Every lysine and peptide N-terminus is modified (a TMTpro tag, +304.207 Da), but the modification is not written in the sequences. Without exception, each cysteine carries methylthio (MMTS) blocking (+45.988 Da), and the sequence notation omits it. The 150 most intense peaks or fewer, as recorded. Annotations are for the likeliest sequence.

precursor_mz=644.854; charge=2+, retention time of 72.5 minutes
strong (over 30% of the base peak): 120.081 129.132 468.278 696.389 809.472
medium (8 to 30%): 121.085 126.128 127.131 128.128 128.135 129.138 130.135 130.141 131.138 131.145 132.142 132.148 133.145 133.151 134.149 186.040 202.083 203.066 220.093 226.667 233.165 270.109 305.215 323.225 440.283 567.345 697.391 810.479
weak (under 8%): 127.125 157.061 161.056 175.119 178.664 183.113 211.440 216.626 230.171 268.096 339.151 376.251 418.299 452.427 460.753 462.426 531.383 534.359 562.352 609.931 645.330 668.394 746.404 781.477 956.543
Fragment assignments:
  220.093 y2 +NS
  468.278 b1 +Y
  567.345 b2 +V
  696.389 b3 +E
  809.472 b4 +L
  956.543 b5 +F
  202.083 y2-H2O
  203.066 y2-NH3
  440.283 a1
  668.394 a3
  781.477 a4
  120.081 F immonium
  305.215 whole tag
  126.128 reporter
  127.125 reporter
  127.131 reporter
  128.128 reporter
  128.135 reporter
  129.132 reporter
  129.138 reporter
  130.135 reporter
  130.141 reporter
  131.138 reporter
  131.145 reporter
  132.142 reporter
  132.148 reporter
  133.145 reporter
  133.151 reporter
  134.149 reporter
  121.085 F immonium 13C
  697.391 b3 13C
  810.479 b4 13C
Sequences that fit:
- YVELFLNS - 99%
Mods: only the fixed ones; Chemical formula: C55[13C]7H94N10[15N]2O17; Calculated mass: 1287.7035 Da; Backbone bonds with an ion: 6 of 7; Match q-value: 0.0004; Cleavage: one end was not made by the enzyme; Residues the ladder does not order: N7-S8

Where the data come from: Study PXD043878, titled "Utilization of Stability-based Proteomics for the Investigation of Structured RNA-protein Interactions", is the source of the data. organism=Homo sapiens. Recorded for this sample: strain: LNCaP; material: nuclear lysate. Protease for the digest: trypsin. The spectra come from Orbitrap Exploris 480, and fragmentation was by HCD.